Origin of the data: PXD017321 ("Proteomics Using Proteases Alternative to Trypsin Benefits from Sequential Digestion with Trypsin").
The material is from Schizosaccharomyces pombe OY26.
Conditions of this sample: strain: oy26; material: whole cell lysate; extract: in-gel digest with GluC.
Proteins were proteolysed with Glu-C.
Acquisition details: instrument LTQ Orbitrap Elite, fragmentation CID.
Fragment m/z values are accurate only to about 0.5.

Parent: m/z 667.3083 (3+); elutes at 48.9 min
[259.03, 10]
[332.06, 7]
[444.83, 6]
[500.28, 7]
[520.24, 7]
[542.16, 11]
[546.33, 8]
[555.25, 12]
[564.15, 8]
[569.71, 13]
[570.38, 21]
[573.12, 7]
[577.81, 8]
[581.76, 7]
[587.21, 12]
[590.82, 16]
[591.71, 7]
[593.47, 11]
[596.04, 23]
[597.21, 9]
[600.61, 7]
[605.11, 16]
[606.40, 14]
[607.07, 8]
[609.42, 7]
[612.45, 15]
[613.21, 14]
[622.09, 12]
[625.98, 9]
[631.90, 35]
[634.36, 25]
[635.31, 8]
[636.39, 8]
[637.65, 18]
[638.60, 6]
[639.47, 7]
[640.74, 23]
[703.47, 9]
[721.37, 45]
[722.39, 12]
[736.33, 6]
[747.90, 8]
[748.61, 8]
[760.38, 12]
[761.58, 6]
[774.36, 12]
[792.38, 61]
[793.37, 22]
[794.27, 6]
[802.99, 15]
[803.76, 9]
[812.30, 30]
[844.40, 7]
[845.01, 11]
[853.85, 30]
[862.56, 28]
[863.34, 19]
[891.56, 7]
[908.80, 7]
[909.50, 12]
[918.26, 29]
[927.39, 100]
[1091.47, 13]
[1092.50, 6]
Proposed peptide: EQKSSFASEDVASKQTEE 90%
Modifications: none; Chemical formula: C82H130N22O36; Theoretical neutral mass: 1998.9018 Da; Explained intensity: 54%; Backbone bonds with an ion: 9 of 17; Neutral mass: 1998.903 Da
Explained peaks: y5+ at 634.36; y6+ at 721.37; y7+ at 792.38; y8+ at 891.56; y16+++ at 581.76; b10++ at 555.25; b11++ at 605.11; b12++ at 640.74; b14++ at 747.90; b15++ at 812.30; b16++ at 862.56; b17++ at 927.39; y2-H2O+ at 259.03; y7-H2O+ at 774.36; b7-H2O+ at 760.38; b10-H2O+ at 1091.47; b10-H2O++ at 546.33; b11-H2O++ at 596.04; b15-H2O++ at 802.99; b16-H2O++ or b16-NH3++ at 853.85; y5+ isotope at 635.31; y6+ isotope at 722.39; y7+ isotope at 793.37